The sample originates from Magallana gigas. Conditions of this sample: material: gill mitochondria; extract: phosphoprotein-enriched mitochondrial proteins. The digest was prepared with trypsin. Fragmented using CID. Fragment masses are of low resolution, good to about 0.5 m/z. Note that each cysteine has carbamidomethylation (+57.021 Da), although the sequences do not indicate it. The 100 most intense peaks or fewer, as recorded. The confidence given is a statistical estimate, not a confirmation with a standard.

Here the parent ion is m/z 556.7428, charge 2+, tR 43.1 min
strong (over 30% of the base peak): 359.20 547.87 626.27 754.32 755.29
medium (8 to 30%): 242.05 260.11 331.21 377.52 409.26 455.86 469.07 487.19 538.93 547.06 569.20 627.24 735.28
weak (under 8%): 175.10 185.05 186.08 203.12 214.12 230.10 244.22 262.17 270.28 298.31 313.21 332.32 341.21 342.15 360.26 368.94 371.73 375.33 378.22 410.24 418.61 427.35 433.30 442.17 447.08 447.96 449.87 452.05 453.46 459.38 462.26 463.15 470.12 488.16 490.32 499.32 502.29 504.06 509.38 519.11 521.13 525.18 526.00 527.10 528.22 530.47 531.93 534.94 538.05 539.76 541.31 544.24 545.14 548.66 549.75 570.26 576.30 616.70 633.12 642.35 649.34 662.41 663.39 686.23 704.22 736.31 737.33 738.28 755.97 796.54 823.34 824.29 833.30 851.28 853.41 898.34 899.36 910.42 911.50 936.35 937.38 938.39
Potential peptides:
- DSGVQGCFSR [0.99]
PTMs: only the fixed ones
Elemental formula: C44H69N15O17S
Intensity explained: 68%
Bonds covered: 8 of 9
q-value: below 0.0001
Measured neutral mass: 1111.471 Da
Stretches of unproven order: D1-S2
Fragment matches:
y6	754.32
y5	626.27
precursor-H2O++	547.87
b4	359.20
y6 isotope	755.29
a4	331.21
b5	487.19
y5 isotope	627.24
y8++	455.86
y3	409.26
b5-H2O	469.07
b3-H2O	242.05
b3	260.11
y4	569.20
y2	262.17
b8	851.28
b2-H2O	185.05
b4-H2O	341.21
b7	704.22
a8	823.34
b4 isotope	360.26
b7-H2O	686.23
b5 isotope	488.16
y7	853.41
b6	544.24
b9	938.39
y3 isotope	410.24
y4 isotope	570.26